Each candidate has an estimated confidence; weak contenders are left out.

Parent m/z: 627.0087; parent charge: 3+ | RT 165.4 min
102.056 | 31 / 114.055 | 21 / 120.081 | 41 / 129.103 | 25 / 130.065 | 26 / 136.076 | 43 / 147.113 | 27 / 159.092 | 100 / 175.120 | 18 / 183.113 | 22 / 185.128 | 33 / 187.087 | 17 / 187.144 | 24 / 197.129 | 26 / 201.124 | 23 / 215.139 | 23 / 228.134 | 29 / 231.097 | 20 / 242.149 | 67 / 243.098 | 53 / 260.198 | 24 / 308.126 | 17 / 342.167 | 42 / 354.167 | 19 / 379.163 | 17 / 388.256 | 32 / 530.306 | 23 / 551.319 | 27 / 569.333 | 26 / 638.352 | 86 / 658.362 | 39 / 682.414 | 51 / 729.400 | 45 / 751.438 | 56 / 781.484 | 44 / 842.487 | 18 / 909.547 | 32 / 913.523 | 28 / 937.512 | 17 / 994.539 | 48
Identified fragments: imm(E) at 102.056, y1-H2O at 129.103, imm(Y) at 136.076, y1 at 147.113, imm(W) at 159.092, a2 at 187.144, b2-H2O at 197.129, b2 at 215.139, GAL internal at 242.149, y2 at 260.198, SYG internal at 308.126, SYGA internal at 379.163, y4 at 388.256, y5 at 551.319, y6 at 638.352, y7 at 751.438, y8 at 937.512, y9 at 994.539
Candidates, best first:
  LTTEVNNLGWLSYGALK - secure, 99%
Modified residues: none
Elemental formula: C86H135N21O26
Precursor error: +8.3 ppm
Intensity explained: 51%
Backbone bonds with an ion: 9 of 16
Protein: Sugar transporter SWEET1 (SLC50A1, Q9BRV3)
Residues: 48-64
Organism: Homo sapiens
Precursor neutral mass: 1878.004 Da
Stretches of unproven order: L1-T2, T3-L8, G14-A15

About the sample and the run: This sample is of Homo sapiens origin. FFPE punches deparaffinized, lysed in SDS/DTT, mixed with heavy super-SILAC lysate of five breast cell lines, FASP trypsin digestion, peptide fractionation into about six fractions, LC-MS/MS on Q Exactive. The sample: material: breast tumour tissue (FFPE) spiked with super-SILAC mix. MS2 fragmentation method: HCD.